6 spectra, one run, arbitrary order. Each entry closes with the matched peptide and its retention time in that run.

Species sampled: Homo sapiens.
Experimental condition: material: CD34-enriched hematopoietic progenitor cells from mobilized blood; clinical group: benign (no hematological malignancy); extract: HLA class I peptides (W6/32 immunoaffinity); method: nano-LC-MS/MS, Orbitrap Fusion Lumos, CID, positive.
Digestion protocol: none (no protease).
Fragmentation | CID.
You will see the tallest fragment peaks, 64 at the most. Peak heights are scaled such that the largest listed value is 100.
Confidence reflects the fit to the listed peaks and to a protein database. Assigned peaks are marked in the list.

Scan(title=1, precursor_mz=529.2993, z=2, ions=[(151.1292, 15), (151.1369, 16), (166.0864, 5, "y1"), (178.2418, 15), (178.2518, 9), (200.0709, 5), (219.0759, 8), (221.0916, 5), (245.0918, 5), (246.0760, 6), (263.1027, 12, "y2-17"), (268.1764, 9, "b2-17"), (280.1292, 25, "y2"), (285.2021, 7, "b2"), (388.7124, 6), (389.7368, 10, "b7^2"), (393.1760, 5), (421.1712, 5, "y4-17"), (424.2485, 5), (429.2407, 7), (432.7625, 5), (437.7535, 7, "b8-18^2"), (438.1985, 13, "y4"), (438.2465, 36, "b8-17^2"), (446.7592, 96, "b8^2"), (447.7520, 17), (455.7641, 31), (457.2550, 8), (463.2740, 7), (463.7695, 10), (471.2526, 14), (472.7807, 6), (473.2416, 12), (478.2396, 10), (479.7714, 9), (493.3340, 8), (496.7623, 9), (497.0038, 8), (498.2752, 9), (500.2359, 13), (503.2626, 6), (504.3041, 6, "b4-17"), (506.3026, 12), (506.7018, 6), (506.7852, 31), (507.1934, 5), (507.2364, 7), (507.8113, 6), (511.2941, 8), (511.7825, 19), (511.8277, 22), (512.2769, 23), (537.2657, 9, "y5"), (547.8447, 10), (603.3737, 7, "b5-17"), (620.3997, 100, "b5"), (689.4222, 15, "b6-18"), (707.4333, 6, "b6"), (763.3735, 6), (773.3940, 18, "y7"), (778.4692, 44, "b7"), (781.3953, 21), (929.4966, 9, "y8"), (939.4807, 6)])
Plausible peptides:
1) KRHVVSANF | 99%
RT: 15.4 min

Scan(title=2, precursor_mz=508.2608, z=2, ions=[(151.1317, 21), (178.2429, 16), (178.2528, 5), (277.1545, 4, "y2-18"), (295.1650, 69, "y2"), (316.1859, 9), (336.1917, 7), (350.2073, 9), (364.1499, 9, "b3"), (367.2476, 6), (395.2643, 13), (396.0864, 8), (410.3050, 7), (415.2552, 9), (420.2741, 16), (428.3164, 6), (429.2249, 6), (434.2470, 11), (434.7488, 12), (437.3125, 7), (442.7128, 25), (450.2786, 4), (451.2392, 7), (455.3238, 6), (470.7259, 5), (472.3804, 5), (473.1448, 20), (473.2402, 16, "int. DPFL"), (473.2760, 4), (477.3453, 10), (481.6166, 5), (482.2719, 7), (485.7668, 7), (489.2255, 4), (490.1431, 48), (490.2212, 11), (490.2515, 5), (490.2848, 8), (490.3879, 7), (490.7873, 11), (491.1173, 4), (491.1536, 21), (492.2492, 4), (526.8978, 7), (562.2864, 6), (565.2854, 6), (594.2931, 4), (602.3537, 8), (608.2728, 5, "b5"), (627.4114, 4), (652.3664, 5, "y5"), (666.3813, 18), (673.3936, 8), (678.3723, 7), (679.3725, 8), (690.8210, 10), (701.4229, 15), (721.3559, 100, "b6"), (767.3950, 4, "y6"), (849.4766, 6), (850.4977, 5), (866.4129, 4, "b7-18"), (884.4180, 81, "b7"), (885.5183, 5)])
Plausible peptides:
1) TFDPFLYL | 98%
RT: 102.3 min

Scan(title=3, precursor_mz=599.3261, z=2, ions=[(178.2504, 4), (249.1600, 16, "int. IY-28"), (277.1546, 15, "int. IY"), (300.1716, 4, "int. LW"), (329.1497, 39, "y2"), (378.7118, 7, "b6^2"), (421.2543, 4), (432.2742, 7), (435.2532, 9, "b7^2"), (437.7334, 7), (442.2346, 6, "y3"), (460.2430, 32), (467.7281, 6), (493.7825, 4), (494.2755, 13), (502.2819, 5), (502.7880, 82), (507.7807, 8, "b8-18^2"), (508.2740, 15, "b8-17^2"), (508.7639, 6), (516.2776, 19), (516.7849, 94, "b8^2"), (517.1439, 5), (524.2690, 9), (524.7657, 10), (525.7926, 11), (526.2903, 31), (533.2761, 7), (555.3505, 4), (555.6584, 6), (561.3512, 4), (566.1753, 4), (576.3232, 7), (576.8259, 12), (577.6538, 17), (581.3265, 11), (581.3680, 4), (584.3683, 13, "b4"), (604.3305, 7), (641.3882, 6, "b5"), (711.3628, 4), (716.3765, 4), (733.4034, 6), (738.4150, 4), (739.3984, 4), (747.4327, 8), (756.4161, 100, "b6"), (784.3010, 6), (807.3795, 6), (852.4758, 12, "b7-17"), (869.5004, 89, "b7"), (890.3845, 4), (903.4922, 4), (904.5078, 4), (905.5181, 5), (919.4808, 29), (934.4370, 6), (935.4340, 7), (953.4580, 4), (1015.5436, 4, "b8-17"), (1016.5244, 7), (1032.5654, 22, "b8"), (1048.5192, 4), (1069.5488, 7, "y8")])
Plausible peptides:
1) KRLWGDIYF | 99%
RT: 61.1 min

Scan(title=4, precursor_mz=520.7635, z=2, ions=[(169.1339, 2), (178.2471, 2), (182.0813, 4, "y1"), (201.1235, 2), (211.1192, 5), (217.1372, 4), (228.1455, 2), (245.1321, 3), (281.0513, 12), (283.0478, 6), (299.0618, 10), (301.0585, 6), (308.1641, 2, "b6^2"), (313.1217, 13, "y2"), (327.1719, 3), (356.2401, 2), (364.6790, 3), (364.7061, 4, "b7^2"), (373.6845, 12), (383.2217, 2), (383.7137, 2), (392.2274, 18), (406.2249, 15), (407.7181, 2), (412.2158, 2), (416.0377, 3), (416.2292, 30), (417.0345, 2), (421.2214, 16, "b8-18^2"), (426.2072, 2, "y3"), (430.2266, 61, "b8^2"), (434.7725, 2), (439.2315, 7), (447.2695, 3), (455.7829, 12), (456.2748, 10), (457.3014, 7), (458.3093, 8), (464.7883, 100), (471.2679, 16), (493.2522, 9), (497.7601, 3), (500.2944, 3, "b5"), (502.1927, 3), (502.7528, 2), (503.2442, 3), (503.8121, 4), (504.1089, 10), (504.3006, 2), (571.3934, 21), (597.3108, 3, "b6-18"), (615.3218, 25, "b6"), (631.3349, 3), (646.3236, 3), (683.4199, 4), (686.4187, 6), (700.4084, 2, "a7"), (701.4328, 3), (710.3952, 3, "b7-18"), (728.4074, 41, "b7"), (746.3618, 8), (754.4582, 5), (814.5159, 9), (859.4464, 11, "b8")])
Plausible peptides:
1) GRKGTDIMY | 99%
RT: 19.2 min

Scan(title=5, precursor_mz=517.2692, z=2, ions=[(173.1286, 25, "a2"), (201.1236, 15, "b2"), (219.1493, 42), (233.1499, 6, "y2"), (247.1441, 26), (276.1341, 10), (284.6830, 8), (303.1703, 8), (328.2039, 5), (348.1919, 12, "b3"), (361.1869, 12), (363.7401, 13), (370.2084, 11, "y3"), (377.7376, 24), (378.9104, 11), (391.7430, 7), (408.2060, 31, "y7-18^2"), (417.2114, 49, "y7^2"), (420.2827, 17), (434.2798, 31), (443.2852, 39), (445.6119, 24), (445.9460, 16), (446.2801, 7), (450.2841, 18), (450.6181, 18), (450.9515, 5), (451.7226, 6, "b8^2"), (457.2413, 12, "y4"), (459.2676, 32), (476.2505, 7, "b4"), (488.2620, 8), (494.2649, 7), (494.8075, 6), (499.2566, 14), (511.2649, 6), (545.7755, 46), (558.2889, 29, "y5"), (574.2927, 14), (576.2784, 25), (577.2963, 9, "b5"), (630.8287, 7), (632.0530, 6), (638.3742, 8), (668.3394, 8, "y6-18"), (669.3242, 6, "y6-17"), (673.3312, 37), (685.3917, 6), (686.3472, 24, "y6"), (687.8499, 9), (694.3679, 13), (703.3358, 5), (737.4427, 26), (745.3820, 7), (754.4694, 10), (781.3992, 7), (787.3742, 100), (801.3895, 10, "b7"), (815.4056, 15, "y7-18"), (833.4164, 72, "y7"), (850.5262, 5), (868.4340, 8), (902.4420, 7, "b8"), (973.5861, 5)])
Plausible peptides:
1) SLFQTSHTL | 99%
Probable second peptide in the scan: FVNPHVSSF/2 at m/z 517.26, with b2 247.1441, b3 361.1869, y5 576.2784, y6 673.3312, b6 694.3679, b7 781.3992, y7 787.3742, b8 868.4340
RT: 44.9 min

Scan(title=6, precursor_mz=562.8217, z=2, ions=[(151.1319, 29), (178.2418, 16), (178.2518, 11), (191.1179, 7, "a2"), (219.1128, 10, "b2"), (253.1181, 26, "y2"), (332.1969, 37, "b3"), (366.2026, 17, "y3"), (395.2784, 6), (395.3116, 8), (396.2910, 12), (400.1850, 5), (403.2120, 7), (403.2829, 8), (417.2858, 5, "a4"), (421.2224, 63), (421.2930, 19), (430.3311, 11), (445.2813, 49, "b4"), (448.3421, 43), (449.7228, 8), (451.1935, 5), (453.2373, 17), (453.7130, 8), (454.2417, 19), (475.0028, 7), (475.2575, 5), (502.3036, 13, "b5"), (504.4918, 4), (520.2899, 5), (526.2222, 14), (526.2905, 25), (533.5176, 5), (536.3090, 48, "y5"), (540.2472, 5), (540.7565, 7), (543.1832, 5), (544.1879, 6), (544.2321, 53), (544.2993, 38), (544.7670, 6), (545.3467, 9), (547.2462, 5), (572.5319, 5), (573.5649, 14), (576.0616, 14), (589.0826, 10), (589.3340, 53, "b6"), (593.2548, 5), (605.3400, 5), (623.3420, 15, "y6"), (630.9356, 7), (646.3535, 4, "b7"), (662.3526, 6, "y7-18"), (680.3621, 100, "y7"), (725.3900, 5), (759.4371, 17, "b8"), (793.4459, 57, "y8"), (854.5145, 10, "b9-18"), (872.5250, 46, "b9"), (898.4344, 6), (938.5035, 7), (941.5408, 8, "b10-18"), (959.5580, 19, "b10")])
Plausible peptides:
1) AFILGSGLLSF | 99%
RT: 105.8 min